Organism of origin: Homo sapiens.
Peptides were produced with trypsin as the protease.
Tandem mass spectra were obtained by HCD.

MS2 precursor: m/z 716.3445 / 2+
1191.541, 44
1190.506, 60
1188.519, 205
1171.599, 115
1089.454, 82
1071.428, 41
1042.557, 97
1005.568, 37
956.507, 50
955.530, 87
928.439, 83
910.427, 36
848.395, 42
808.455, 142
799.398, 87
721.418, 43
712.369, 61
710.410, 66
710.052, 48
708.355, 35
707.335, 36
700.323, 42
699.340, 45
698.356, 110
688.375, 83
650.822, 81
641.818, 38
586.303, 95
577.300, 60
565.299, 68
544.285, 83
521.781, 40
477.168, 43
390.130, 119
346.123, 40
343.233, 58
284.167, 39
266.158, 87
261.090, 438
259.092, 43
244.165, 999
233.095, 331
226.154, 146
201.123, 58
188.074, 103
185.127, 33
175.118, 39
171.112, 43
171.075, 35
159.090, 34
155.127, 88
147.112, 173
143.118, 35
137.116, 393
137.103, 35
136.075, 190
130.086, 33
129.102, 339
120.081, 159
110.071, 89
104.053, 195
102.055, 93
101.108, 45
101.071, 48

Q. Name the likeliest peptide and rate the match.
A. MEESFSSKYVPK, very high, 99%

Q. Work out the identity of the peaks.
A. immonium K = 101.108 | immonium E = 102.055 | immonium M = 104.053 | immonium F = 120.081 | y1-H2O+ = 129.102 | y1-NH3+ = 130.086 | immonium Y = 136.075 | y1+ = 147.112 | y2-H2O+ = 226.154 | a2+ = 233.095 | y2+ = 244.165 | int EE = 259.092 | b2+ = 261.090 | y3+ = 343.233 | int EES = 346.123 | b3+ = 390.130 | b4+ = 477.168 | y9++ = 521.781 | y10-H2O++ = 577.300 | y10++ = 586.303 | y11-H2O++ = 641.818 | y11++ = 650.822 | p-H2O++ = 707.335 | y6+ = 721.418 | y7+ = 808.455 | y8+ = 955.530 | y9+ = 1042.557 | b9+ = 1089.454 | y10+ = 1171.599 | b10+ = 1188.519

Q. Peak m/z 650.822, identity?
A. The m/z 650.822 peak is y11++, meaning the last 11 residues (EESFSSKYVPK), charge 2+.

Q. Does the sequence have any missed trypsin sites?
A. The enzyme failed to cut after K8, giving a count of 1.

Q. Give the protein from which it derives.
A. Lamina-associated polypeptide 2, isoforms beta/gamma (TMPO, P42167), residues 382 to 393.